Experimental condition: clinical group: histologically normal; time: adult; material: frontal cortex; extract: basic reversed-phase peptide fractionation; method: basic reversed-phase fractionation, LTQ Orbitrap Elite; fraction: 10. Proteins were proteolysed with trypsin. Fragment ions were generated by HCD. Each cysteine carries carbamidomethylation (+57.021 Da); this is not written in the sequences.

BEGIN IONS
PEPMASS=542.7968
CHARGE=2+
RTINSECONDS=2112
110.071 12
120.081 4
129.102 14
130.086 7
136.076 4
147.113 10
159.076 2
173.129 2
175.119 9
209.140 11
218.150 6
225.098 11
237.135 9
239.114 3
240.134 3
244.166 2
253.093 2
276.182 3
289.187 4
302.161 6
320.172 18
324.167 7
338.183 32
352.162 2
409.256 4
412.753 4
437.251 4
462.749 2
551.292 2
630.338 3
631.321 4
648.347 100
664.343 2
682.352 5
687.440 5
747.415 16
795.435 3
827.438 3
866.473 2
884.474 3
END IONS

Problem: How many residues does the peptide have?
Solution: Residue count: 10.

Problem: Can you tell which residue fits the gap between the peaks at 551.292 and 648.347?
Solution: Between the peaks lies a gap of 97.055, matching proline (P), for which the residue mass is 97.053.

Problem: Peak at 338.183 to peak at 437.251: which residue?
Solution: Peak-to-peak difference 99.068; matches valine (V), residue mass 99.068.

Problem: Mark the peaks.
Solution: imm H = 110.071; imm F = 120.081; int. AS = 159.076; a2 = 173.129; y1 = 175.119; int. HV-CO = 209.140; int. SH = 225.098; int. HV = 237.135; int. PAA = 240.134; b3-H2O = 320.172; int. SHV = 324.167; b3 = 338.183; a4 = 409.256; b4 = 437.251; y5 = 551.292; y6-H2O = 630.338; y6-NH3 = 631.321; y6 = 648.347; y7 = 747.415; y8 = 884.474

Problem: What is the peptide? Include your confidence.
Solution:
#1 ISHVPAASFR [very high, 99%]

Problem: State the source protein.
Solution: Reticulon-4 receptor (RTN4R, Q9BZR6), residues 69 to 78.

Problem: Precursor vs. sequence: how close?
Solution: We calculate m/z 542.7985, so the error is -3.2 ppm.

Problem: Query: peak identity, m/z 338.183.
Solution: The peak at m/z 338.183 is assigned to b3, which represents the first 3 residues (ISH), charge 1+.